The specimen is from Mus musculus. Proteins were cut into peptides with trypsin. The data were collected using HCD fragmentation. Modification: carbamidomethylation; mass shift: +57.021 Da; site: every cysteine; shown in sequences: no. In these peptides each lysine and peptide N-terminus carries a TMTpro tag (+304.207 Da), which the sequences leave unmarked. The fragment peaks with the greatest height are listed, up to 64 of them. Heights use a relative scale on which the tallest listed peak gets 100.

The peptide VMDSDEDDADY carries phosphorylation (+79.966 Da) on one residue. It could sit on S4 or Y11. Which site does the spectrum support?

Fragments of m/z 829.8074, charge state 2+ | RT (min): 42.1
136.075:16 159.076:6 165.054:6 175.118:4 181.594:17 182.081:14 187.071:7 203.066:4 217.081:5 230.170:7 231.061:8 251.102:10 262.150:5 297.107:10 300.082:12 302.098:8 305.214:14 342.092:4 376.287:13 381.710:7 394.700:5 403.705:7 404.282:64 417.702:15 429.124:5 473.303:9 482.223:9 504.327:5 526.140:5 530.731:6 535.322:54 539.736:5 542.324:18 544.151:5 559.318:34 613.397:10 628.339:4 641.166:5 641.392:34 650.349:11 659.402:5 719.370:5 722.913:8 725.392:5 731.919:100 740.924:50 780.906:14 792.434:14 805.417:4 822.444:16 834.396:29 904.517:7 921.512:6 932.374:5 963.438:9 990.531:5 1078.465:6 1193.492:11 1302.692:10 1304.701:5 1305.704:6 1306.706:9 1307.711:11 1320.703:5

When tested against y1 at 182.081, y2 at 297.107 and b5 at 932.374, the placement at S4 holds and the placement at Y11 does not. The location is S4: VMDS(ph)DEDDADY.

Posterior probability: 0.99
Fragment annotation: 182.081 is y1, 297.107 is y2, 404.282 is b1, 535.322 is b2, 650.349 is b3, 932.374 is b5, 719.370 is b4-H3PO4, 834.396 is b5-H3PO4, 963.438 is b6-H3PO4, 1078.465 is b7-H3PO4, 1193.492 is b8-H3PO4, 376.287 is a1, 302.098 is internal DDA, 136.075 is Y immonium, 305.214 is cleaved tag